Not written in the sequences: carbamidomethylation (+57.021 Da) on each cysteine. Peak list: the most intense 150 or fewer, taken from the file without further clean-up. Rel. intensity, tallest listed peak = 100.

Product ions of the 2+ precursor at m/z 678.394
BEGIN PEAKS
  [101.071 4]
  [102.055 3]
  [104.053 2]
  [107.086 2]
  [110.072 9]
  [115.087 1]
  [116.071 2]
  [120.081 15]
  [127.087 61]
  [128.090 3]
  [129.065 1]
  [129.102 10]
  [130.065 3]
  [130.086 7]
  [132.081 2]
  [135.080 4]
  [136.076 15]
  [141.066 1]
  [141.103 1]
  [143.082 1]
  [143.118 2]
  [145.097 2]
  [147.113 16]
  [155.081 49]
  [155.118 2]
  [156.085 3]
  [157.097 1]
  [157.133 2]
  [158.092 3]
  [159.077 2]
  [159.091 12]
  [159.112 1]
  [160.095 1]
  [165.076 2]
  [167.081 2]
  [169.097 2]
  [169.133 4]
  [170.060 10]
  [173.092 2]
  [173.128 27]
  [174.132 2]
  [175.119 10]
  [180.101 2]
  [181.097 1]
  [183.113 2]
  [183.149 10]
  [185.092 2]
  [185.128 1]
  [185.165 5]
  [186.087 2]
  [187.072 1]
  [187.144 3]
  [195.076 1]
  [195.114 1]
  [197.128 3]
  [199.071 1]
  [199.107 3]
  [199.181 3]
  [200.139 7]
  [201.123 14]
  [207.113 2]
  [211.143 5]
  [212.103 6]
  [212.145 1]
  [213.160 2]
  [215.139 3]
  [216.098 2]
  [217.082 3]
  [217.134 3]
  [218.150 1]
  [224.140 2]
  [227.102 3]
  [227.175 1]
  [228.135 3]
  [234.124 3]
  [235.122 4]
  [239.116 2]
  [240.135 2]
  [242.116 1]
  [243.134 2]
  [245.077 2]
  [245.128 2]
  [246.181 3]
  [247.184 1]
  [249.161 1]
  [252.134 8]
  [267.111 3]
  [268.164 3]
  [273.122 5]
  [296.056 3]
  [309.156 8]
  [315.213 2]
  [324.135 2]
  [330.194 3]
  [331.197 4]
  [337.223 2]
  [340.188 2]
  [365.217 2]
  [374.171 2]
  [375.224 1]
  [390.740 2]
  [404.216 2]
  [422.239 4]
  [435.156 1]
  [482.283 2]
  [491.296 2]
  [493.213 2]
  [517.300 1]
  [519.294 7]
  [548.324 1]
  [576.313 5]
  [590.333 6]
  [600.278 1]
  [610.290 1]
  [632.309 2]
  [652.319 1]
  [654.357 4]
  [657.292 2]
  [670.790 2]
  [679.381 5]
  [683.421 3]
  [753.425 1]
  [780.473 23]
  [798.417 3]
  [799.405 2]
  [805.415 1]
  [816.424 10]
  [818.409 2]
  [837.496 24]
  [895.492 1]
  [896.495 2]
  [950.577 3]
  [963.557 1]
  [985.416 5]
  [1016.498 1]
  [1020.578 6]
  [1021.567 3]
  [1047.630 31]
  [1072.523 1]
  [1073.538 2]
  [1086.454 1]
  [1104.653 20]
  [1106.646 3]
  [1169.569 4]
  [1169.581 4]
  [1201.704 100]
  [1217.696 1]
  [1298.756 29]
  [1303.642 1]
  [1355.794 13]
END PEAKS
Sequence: GPPGPLGPPGLAGLR (prob. 99%)
Modifications: none
Chemical formula: C62H102N18O16
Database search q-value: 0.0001
From protein: Collagen alpha-2(XI) chain isoform X1 (col11a2, A0AB32T5W0)
Position in protein: 1672-1686
Precursor neutral mass: 1354.773 Da
Order not fixed by the main ion series: P9-L14
Explained peaks:
ion	m/z
y13	1201.704
a2	127.087
b2	155.081
y11	1047.630
y14	1298.756
y9	837.496
y8	780.473
y12	1104.653
internal PL-CO	183.149
y1	175.119
b3	252.134
b4	309.156
b6	519.294
b7	576.313
internal PL	211.143
internal AG-CO	101.071
internal PGPLG	422.239
internal GPL	268.164
y10	950.577
b3-H2O	234.124
y7	683.421
a2 M+1	128.090
b2 M+1	156.085
y1-NH3	158.092
a3	224.140
internal PGPL	365.217
y8^2	390.740
a6	491.296
internal LA-CO	157.133
internal PP	195.114
internal LA	185.128
internal PL M+1	212.145
internal AG	129.065

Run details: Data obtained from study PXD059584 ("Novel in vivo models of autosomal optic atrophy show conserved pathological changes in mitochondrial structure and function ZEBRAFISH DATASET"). The sample was sourced from Danio rerio. Sample details: material: larval heads. Digestion: trypsin. MS used: Q Exactive. The software merged each recognised isotope cluster into one peak at charge 1.